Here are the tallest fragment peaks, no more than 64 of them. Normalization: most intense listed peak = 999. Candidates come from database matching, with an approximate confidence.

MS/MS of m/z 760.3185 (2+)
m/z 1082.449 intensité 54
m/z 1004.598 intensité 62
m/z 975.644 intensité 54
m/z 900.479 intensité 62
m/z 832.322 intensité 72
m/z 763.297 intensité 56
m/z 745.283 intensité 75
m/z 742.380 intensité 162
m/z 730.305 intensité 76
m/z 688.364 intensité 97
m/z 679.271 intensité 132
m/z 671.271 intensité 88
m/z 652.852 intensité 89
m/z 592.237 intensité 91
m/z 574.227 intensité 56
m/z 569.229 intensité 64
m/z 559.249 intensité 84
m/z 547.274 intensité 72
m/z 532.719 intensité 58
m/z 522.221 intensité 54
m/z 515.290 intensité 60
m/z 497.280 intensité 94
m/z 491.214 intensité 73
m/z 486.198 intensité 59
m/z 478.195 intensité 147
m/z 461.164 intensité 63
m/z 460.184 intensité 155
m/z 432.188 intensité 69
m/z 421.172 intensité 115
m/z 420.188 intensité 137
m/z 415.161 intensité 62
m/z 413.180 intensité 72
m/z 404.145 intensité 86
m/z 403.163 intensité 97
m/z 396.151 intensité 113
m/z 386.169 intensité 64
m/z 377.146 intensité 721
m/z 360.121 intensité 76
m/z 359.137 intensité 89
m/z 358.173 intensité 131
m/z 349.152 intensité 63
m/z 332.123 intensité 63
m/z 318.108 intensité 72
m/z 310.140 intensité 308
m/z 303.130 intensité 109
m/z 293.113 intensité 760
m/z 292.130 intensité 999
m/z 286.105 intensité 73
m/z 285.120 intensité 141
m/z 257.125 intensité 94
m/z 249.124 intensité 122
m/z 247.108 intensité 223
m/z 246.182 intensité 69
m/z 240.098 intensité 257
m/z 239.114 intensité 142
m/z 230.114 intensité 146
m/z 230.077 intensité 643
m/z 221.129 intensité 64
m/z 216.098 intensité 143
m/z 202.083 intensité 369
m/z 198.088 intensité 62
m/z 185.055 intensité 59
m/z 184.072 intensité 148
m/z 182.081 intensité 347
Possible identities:
- NDFTNSTSNTQQY, near certain
Formula: C62H90N18O27 | Theoretical neutral mass: 1518.6223 Da | Cleavages seen: 8 of 12 | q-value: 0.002 | Protein's organism: Saccharomyces cerevisiae | Residues the ladder does not order: N1-D2, T7-T10
Peak identities: {"182.081": "y1", "198.088": "TN-H2O internal", "202.083": "a2", "216.098": "TN internal", "221.129": "FT-CO internal", "230.077": "b2", "230.114": "TQ internal", "249.124": "FT internal", "257.125": "QQ internal", "285.120": "TNS-H2O internal", "292.130": "y2-H2O", "293.113": "y2-NH3", "303.130": "TNS internal", "310.140": "y2", "349.152": "a3", "358.173": "TQQ internal", "359.137": "b3-H2O", "360.121": "b3-NH3", "377.146": "b3", "420.188": "y3-H2O", "421.172": "y3-NH3", "460.184": "b4-H2O", "461.164": "b4-NH3", "478.195": "b4", "522.221": "y4-NH3", "574.227": "b5-H2O", "592.237": "b5", "679.271": "b6", "763.297": "b7-NH3", "1082.449": "b10"}

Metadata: Sample: Saccharomyces cerevisiae. Sample details: material: affinity pull-down eluate. Cleaved with trypsin. Recorded on Orbitrap Fusion Lumos. Note that fragments of known charge are reported as if singly charged.